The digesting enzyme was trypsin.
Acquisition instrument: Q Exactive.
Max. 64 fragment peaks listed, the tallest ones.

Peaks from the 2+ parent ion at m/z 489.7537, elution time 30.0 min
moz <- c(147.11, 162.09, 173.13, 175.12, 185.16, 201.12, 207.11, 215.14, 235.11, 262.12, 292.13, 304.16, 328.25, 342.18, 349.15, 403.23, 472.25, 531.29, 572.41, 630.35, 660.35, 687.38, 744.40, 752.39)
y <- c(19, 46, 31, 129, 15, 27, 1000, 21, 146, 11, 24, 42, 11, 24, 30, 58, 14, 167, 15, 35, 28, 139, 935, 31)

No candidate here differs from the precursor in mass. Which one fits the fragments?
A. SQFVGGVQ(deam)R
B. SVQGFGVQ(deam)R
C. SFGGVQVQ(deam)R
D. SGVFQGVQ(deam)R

SFGGVQVQ(deam)R, option C. For the b and y ions, the match counts are 3 for A, 3 for B, 10 for C and 3 for D.

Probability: 99%
Peak identities: {"y1": 175.12, "a2": 207.11, "b2": 235.11, "internal FGG": 262.12, "b3": 292.13, "y2": 304.16, "internal GGVQ": 342.18, "b4": 349.15, "y3": 403.23, "y4": 531.29, "y5": 630.35, "y6": 687.38, "y7": 744.40}